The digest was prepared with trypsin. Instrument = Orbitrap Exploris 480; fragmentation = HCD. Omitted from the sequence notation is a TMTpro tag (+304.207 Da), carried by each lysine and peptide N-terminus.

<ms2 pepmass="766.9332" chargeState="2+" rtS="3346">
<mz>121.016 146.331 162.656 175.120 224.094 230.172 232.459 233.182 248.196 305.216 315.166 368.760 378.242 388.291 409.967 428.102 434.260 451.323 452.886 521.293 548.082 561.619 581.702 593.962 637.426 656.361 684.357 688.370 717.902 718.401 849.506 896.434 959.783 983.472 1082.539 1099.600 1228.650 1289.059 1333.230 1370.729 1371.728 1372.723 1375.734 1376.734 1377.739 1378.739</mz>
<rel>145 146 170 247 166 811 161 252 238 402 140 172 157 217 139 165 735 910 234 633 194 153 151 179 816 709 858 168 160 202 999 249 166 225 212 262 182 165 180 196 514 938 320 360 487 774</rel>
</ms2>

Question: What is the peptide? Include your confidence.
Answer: ESYPDSVK
Assignment confidence: 99%

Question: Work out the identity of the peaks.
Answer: {"tag ion": 305.216, "b1": 434.260, "y1": 451.323, "b2": 521.293, "y3": 637.426, "a3": 656.361, "b3": 684.357, "y5": 849.506, "b5": 896.434, "b6": 983.472, "b7": 1082.539, "y7": 1099.600}

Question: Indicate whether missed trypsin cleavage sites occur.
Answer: No missed sites.

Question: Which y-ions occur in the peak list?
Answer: y1, y3, y5 and y7.